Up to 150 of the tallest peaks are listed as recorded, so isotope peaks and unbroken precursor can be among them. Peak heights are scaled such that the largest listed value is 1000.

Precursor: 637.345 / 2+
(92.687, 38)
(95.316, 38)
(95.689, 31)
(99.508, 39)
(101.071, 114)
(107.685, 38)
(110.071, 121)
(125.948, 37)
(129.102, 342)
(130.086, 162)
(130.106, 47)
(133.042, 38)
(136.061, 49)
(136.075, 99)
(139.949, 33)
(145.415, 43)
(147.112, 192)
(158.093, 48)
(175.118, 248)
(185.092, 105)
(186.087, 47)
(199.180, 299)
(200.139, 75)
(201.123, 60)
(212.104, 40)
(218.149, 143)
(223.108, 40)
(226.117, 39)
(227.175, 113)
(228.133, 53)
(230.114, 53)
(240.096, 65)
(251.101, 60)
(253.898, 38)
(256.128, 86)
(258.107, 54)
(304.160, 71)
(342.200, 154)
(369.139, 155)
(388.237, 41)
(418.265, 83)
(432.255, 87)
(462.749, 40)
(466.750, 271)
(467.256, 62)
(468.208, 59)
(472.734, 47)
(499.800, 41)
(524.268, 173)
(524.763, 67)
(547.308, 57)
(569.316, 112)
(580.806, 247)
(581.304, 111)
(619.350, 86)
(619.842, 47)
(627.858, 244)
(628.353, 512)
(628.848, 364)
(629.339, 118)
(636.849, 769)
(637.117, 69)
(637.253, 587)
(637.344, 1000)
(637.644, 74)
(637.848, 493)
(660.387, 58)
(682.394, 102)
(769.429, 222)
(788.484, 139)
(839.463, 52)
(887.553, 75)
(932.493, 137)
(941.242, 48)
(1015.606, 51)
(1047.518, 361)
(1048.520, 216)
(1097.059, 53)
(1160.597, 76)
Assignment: LLDYSLHKER
ID confidence: 0.90
Formula: C57H92N16O17
Theoretical neutral mass: 1272.6826 Da
Backbone bonds with an ion: 9 of 9
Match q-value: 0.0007
Observed mass: 1272.675 Da
Annotated peaks:
mz,ion
110.071,immonium H
136.075,immonium Y
158.093,y1-NH3
175.118,y1
199.180,a2
201.123,int SL
223.108,int YS-CO
227.175,b2
251.101,int YS
304.160,y2
342.200,b3
432.255,y3
466.750,y7++
467.256,y7++ isotope
524.268,y8++
569.316,y4
580.806,y9++
581.304,y9++ isotope
637.344,prec++
637.848,prec++ isotope
682.394,y5
769.429,y6
932.493,y7
1047.518,y8
1048.520,y8 isotope
1160.597,y9
Looks chimeric with: QEQVKIESLAK [z=2] - y1 147.112, y2 218.149, b2 258.107, y4 418.265, y5 547.308, y6 660.387, y7 788.484, y8 887.553, y9 1015.606

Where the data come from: The study's record names Homo sapiens and Mus musculus. Proteins were cut into peptides with trypsin. Which instrument? Q Exactive.